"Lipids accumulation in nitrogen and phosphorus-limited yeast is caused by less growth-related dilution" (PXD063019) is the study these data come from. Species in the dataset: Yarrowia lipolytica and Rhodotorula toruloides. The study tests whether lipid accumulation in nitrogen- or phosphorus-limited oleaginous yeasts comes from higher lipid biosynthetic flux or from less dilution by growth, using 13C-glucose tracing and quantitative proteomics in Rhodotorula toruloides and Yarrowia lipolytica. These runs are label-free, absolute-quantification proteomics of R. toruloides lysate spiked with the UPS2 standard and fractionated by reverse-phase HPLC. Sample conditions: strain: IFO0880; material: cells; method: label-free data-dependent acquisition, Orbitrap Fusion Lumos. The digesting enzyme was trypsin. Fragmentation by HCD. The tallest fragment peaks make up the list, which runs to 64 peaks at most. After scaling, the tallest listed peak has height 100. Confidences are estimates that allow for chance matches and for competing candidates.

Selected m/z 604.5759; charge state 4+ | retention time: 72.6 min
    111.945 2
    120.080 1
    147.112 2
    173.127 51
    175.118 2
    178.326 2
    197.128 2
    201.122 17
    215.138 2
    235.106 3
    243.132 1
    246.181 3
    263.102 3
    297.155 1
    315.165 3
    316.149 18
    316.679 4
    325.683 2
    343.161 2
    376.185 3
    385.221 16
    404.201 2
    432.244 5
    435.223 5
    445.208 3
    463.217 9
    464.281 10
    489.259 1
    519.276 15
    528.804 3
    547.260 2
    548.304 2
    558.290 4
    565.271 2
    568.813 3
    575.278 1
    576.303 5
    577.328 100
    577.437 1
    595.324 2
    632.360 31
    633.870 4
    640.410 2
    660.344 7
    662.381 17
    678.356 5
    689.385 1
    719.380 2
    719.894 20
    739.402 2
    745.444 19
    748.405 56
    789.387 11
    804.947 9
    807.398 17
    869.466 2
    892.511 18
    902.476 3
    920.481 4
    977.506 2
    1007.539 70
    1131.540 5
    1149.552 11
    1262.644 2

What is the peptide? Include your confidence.
* EIQHGIELGN[+0.9840]GIPEMRPIALAR (very high, 99%)

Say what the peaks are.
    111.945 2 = ?
    120.080 1 = ?
    147.112 2 = ?
    173.127 51 = ?
    175.118 2 = y1
    178.326 2 = ?
    197.128 2 = ?
    201.122 17 = ?
    215.138 2 = a2
    235.106 3 = ?
    243.132 1 = b2
    246.181 3 = ?
    263.102 3 = ?
    297.155 1 = ?
    315.165 3 = ?
    316.149 18 = ?
    316.679 4 = ?
    325.683 2 = ?
    343.161 2 = int. LGN[+0.9840]G
    376.185 3 = ?
    385.221 16 = y10 3+
    404.201 2 = b7 2+
    432.244 5 = ?
    435.223 5 = ?
    445.208 3 = ?
    463.217 9 = ?
    464.281 10 = y8 2+
    489.259 1 = b9 2+
    519.276 15 = ?
    528.804 3 = y9 2+
    547.260 2 = b5-H2O
    548.304 2 = ?
    558.290 4 = ?
    565.271 2 = b5
    568.813 3 = y10-NH3 2+
    575.278 1 = b11 2+
    576.303 5 = ?
    577.328 100 = y10 2+
    577.437 1 = ?
    595.324 2 = ?
    632.360 31 = ?
    633.870 4 = y11 2+
    640.410 2 = y6
    660.344 7 = b6-H2O
    662.381 17 = y12 2+
    678.356 5 = b6
    689.385 1 = ?
    719.380 2 = ?
    719.894 20 = y13 2+
    739.402 2 = y14-H2O 2+
    745.444 19 = ?
    748.405 56 = y14 2+
    789.387 11 = b7-H2O
    804.947 9 = y15 2+
    807.398 17 = b7
    869.466 2 = y16 2+
    892.511 18 = ?
    902.476 3 = b8-H2O
    920.481 4 = b8
    977.506 2 = b9
    1007.539 70 = ?
    1131.540 5 = b11-H2O
    1149.552 11 = b11
    1262.644 2 = b12

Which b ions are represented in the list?
b2, b5, b6, b7, b8, b9, b11 and b12.

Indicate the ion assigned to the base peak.
Peak m/z 577.328 -> y10 2+: the last 10 residues (PEMRPIALAR), charge 2+.

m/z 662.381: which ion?
The peak at m/z 662.381 belongs to y12 2+, i.e. the last 12 residues (GIPEMRPIALAR), charge 2+.

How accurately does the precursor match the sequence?
That is an error of +0.2 ppm, since the calculated m/z is 604.5758.